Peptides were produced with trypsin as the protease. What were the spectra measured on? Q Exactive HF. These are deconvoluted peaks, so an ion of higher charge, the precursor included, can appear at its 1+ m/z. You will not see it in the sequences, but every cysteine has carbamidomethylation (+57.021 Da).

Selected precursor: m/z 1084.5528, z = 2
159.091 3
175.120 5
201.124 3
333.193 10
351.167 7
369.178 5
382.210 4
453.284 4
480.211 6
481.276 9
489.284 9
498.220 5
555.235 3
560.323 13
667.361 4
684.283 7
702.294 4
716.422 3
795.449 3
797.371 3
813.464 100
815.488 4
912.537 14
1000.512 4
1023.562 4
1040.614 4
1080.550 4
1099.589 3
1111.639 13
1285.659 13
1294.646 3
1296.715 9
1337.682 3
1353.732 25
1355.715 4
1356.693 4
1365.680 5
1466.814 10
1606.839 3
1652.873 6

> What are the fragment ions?
  333.193 y(2)+ +WK
  489.284 y(4)+ +GV
  560.323 y(5)+ +A
  716.422 y(7)+ +GV
  813.464 y(8)+ +P
  912.537 y(9)+ +V
  1111.639 y(11)+ +AQ
  1296.715 y(13)+ +GQ
  1353.732 y(14)+ +G
  1466.814 y(15)+ +L
  1652.873 y(17)+ +GE
  702.294 b(7)+
  1023.562 y(10)-NH3+
  369.178 b(4)-H2O+
  498.220 b(5)-H2O+
  555.235 b(6)-H2O+
  684.283 b(7)-H2O+
  797.371 b(8)-H2O+
  201.124 a(2)+
  382.210 internal QVPG
  481.276 internal PGVAGV
  159.091 imm W

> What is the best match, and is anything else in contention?
* EVGTEGELGGQAQVPGVAGVWK	0.99

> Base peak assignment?
The peak at m/z 813.464 is assigned to y(8)+, which represents the last 8 residues (PGVAGVWK), charge 1+.

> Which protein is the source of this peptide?
histidine kinase (rcsC, A0ABY3YXY5), residues 281 to 302.

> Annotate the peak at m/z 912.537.
The peak at m/z 912.537 is the ion y(9)+, which here means the last 9 residues (VPGVAGVWK), charge 1+.